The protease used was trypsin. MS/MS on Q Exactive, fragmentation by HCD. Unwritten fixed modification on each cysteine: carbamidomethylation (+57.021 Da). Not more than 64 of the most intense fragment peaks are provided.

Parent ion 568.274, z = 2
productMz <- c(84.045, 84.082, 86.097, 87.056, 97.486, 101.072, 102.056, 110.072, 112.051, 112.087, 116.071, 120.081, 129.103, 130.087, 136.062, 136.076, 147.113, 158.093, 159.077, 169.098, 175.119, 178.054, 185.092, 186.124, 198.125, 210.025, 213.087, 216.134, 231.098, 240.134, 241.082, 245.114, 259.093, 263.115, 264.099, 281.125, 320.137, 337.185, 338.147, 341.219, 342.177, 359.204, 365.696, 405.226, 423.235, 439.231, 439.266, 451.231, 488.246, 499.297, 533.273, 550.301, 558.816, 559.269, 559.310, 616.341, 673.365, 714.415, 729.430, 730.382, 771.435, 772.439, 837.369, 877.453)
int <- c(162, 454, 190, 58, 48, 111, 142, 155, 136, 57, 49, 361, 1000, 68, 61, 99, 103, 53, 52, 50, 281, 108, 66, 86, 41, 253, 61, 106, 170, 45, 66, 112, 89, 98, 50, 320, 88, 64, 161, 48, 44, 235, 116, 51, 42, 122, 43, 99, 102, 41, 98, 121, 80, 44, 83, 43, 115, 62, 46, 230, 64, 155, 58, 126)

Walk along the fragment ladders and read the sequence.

Taking the precursor at m/z 568.274 with its charge of 2+, we get a neutral mass of 1134.533 Da.

y ladder as read from the C-terminus, with water plus a proton (19.018) as the base:
y1 175.119: +156.101 = R
y3 359.204: +184.085 = possibly P + S (order not shown)
y4 488.246: +129.042 = E
y5 616.341: +128.095 = K
y6 673.365: +57.024 = G
y7 730.382: +57.017 = G
y8 877.453: +147.071 = F
From the end of the y ladder to the whole peptide (MH+): 258.09 = a gap consistent with E + E

These singly charged ions give only part of the sequence: [258.09 Da]FGGKE[184.085 Da]R.

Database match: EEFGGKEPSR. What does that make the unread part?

Gap 258.09 -> EE (258.085)
Gap 184.085 -> PS (184.085)
Calculated mass 1134.531 Da; observed 1134.533 Da.

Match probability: 99%
Matched peaks:
175.119  y(1)+ +R
359.204  y(3)+ +PS
488.246  y(4)+ +E
616.341  y(5)+ +K
673.365  y(6)+ +G
337.185  y(6)++
730.382  y(7)+ +G
365.696  y(7)++
877.453  y(8)+ +F
439.231  y(8)++
259.093  b(2)+ +EE
158.093  y(1)-NH3+
342.177  y(3)-NH3+
241.082  b(2)-H2O+
102.056  a(1)+
231.098  a(2)+
559.269  precursor-H2O++
84.045  imm E-H2O
84.082  imm K-NH3
112.087  imm R-NH3
120.081  imm F